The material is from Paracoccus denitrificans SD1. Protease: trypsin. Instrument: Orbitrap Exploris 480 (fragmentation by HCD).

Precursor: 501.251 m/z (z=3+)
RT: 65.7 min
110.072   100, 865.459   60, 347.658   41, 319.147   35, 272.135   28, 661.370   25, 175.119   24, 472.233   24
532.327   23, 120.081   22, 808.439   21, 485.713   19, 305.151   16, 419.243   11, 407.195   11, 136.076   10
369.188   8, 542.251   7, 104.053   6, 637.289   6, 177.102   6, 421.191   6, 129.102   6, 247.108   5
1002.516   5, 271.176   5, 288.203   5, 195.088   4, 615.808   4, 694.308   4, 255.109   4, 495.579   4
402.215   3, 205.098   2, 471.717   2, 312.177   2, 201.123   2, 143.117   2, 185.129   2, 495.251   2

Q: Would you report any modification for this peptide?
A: No.

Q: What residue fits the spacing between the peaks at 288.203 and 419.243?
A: The spacing comes out at 131.040. That corresponds to methionine (M), residue mass 131.040.

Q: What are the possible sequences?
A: RDPMHGFEIMLR (near certain, 99%)

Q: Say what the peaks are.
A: 110.072 is imm(H), 865.459 is y7, 347.658 is b6^2, 319.147 is b5^2, 272.135 is b2, 661.370 is y5, 175.119 is y1, 532.327 is y4, 120.081 is imm(F), 808.439 is y6, 485.713 is b8^2, 419.243 is y3, 369.188 is b3, 542.251 is b9^2, 104.053 is imm(M), 637.289 is b5, 177.102 is int(GF-28), 421.191 is b7^2, 1002.516 is y8, 271.176 is y2-17, 288.203 is y2, 195.088 is int(HG), 615.808 is y10^2, 694.308 is b6, 255.109 is b2-17, 495.579 is precursor-17^3, 402.215 is y3-17, 205.098 is int(GF), 495.251 is precursor-18^3

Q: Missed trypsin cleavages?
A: 1, after R1.

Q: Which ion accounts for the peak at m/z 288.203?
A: The peak at m/z 288.203 is y2: the last 2 residues (LR), charge 1+.

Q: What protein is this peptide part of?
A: Dipeptidase AC, Metallo peptidase, MEROPS family M19 (Pden_1304, A1B1L5), residues 268 to 279.

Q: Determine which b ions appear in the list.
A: b2, b3, b5, b6, b7, b8 and b9.